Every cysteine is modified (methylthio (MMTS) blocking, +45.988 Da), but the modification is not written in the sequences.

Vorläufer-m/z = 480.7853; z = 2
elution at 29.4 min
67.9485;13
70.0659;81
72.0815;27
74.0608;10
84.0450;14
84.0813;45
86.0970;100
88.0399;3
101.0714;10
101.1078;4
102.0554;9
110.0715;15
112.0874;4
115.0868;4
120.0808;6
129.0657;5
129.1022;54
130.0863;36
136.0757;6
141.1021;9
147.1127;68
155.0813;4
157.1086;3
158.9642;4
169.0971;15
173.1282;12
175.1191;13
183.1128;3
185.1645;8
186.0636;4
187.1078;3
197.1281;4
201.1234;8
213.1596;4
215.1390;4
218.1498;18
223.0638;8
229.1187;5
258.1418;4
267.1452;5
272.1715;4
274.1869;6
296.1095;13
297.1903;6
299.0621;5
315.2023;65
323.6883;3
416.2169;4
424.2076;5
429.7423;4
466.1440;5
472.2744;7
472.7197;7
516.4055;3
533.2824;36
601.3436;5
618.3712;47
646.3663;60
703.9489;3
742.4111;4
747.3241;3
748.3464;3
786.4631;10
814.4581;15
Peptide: RFTQIPAK
Reliability: 95%
PTMs: none; Calculated monoisotopic mass: 959.5553 Da; Mass error: +0.8 ppm; Share of listed intensity explained: 76%; Bond coverage: 4 of 7; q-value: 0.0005; Protein: Calmodulin-regulated spectrin-associated protein 3 (CAMSAP3, Q9P1Y5); Residues: 1210-1217; Neutral mass: 959.556 Da
Peak assignments: 86.0970 is imm L/I; 70.0659 is imm P; 147.1127 is y1; 315.2023 is y3; 646.3663 is b5; 129.1022 is y1-18; 618.3712 is a5; 84.0813 is imm K-17; 533.2824 is b4; 130.0863 is y1-17; 218.1498 is y2; 169.0971 is PA internal; 814.4581 is b7; 84.0450 is imm Q-17; 786.4631 is a7; 101.0714 is imm Q; 74.0608 is imm T; 141.1021 is PA-28 internal; 201.1234 is y2-17; 472.2744 is p-17^2+; 120.0808 is imm F; 297.1903 is y3-18; 267.1452 is b4^2+; 112.0874 is imm R-17; 258.1418 is b4-18^2+; 101.1078 is imm K; 323.6883 is b5^2+

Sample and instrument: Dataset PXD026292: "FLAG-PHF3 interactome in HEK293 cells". Source species: Homo sapiens. The sample: strain: HEK293T; material: cells (anti-FLAG immunoprecipitate); time: 48 h after transfection. Digest: trypsin. Fragmentation by HCD; spectra measured on Q Exactive.